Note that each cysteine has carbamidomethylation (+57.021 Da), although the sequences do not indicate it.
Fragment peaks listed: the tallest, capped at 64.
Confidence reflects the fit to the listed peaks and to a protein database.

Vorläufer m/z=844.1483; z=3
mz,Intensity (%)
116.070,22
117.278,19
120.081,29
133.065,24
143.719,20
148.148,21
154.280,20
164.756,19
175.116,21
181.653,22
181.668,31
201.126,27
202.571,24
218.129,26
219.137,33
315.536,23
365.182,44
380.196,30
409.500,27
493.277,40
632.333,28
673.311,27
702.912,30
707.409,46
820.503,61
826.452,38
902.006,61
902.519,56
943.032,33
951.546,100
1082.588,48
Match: EIHLTLIPFALRPTAEVPTTTIP
Confidence in the match: 0.90
Modified residues: none
Bond coverage: 8 of 22
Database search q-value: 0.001
Residues whose order the peaks leave open: E1-H3, T5-L6, P8-R12, P13-E16, P18-I22
Assigned peaks:
116.070  y1+
380.196  b3+
493.277  b4+
707.409  b6+
820.503  b7+
702.912  b12++
902.006  b16++
951.546  b17++
943.032  b17-NH3++
120.081  imm F

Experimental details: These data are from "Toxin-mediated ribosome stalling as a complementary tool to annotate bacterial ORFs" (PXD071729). Organism: Mycobacterium tuberculosis H37Rv. The digestion used trypsin. The instrument was Orbitrap Eclipse.